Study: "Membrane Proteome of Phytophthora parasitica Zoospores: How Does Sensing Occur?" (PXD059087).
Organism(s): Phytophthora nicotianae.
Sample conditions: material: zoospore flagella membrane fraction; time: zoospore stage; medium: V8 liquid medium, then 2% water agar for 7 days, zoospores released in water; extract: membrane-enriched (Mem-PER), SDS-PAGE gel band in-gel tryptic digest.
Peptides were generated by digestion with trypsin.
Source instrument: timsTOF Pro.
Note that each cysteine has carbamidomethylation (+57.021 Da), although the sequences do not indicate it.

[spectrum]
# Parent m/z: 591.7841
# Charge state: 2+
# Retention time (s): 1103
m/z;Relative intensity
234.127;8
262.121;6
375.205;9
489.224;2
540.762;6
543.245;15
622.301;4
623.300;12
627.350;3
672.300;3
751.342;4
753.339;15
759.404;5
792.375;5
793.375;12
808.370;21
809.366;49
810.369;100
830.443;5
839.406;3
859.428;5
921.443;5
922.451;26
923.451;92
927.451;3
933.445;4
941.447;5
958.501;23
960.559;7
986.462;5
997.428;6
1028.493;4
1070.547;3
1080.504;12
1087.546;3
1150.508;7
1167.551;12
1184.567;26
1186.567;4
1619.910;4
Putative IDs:
1. NFIGECSSIR [0.90]
Mods: only the fixed ones; Molecular formula: C49H79N15O17S; Calculated monoisotopic mass: 1181.5499 Da; Intensity explained: 10%; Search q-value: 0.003; Observed mass: 1181.554 Da
Labelled peaks: 808.370 is y7, 375.205 is b3, 234.127 is a2, 262.121 is b2, 921.443 is y8, 622.301 is y5, 751.342 is y6